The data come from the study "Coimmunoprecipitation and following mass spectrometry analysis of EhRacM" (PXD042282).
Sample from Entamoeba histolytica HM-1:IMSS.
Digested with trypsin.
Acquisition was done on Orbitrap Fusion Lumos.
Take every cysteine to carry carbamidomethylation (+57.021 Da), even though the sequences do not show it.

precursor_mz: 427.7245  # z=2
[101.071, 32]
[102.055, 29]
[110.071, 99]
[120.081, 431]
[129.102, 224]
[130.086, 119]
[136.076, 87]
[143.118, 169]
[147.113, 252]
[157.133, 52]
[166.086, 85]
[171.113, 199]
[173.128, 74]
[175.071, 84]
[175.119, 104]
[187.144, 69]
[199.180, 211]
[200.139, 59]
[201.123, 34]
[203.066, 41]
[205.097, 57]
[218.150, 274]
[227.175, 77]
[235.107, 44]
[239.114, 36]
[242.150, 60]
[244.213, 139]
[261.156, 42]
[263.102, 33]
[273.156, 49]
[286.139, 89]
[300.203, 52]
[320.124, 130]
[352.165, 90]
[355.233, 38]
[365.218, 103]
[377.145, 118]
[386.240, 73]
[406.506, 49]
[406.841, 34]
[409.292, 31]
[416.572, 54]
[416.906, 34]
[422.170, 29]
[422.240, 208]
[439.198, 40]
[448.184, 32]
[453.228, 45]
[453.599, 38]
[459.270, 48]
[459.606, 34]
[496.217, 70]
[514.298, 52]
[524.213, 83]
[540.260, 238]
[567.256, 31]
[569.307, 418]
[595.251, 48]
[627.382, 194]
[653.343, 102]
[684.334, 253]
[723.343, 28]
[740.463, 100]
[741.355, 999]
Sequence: LGDFGFAK 0.99
Mods: none
Molecular formula: C41H59N9O11
Theoretical neutral mass: 853.4334 Da
Intensity explained: 60%
Bonds covered: 7 of 7
Protein: Protein kinase domain containing protein (EHI_186820, C4LVP9)
Precursor neutral mass: 853.434 Da
Order taken from the database: none
Peaks accounted for: 147.11 -> y1+, 218.15 -> y2+, 365.22 -> y3+, 422.24 -> y4+, 569.31 -> y5+, 684.33 -> y6+, 741.36 -> y7+, 171.11 -> b2+, 286.14 -> b3+, 129.10 -> y1-H2O+, 130.09 -> y1-NH3+, 200.14 -> y2-H2O+, 201.12 -> y2-NH3+, 723.34 -> y7-H2O+, 143.12 -> a2+, 205.10 -> internal FG, 235.11 -> internal DF-CO, 263.10 -> internal DF, 320.12 -> internal GDF, 352.17 -> internal FGF, 377.15 -> internal GDFG, 120.08 -> F immonium